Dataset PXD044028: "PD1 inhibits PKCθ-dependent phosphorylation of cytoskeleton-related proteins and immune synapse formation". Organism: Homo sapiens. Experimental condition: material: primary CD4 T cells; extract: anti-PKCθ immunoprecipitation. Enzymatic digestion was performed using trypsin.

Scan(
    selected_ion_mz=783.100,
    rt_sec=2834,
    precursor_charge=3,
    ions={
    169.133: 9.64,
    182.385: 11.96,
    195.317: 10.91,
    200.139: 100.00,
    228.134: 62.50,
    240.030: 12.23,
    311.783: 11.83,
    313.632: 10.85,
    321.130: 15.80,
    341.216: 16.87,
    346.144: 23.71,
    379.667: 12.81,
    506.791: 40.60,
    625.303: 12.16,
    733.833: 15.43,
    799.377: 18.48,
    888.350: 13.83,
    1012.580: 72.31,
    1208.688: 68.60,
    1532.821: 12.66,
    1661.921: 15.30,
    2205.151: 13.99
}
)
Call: NILPM(+15.99)TPVWAPVPNLNADLKK (90%)
PTMs: oxidation on M5 | Chemical formula: C108H175N27O29S | Order not fixed by the main ion series: N1-I2, P4-T6, P7-A10, P11-V12, P13-K21
Assigned peaks: y(9) (1012.58); y(9) 2+ (506.79); y(11) (1208.69); y(15) (1661.92); b(2) (228.13); b(3) (341.22); a(2) (200.14); internal-PM(+15.99)T (346.14)